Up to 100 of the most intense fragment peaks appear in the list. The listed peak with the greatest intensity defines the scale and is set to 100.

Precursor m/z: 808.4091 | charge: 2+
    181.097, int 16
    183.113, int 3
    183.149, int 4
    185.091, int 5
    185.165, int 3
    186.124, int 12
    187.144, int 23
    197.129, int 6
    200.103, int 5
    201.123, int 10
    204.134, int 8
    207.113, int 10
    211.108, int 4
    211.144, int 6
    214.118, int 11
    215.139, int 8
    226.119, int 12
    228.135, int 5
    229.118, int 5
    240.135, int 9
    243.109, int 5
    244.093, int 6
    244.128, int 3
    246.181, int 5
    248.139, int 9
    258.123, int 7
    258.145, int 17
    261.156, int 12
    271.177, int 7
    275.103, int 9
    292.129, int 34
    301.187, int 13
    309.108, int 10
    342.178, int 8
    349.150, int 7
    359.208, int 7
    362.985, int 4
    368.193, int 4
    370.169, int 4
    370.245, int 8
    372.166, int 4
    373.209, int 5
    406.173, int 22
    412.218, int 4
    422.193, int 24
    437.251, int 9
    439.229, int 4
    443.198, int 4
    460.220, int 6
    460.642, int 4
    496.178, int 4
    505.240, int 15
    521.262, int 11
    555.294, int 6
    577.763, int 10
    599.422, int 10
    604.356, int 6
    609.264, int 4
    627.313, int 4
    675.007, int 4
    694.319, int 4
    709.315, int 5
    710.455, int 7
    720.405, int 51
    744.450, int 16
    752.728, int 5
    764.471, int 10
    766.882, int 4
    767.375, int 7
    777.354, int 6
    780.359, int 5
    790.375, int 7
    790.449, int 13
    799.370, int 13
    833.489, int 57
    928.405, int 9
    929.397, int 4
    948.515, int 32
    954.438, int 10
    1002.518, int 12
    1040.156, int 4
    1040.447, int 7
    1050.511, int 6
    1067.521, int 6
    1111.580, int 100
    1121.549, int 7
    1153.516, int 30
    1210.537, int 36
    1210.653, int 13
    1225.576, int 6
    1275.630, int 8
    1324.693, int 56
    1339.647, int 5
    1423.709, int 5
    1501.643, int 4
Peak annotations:
437.25,y3
720.41,y6
833.49,y7
948.52,y8
1111.58,y9
1210.65,y10
1324.69,y11
292.13,b2
406.17,b3
505.24,b4
275.10,b2-NH3
342.18,internal QNV
Proposed peptide: YQNVYDLPSVVYR
Assignment confidence: confident, 99%
Mods: none
Elemental formula: C75H110N18O22
Calculated mass: 1614.8042 Da
Precursor error: -0.3 ppm
Backbone bonds with an ion: 7 of 12
Source protein: GTPase-activating protein BEM3 (BEM3, P32873)
Protein positions: 920-932
Residues the ladder does not order: Y1-Q2, P8-V10, V11-R13

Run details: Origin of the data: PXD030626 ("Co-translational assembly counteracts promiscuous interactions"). The specimen is from Saccharomyces cerevisiae. Recorded for this sample: material: affinity pull-down eluate. Protease for the digest: trypsin. What were the spectra measured on? Orbitrap Fusion Lumos. Charge deconvolution was applied to those fragments whose charge was readable.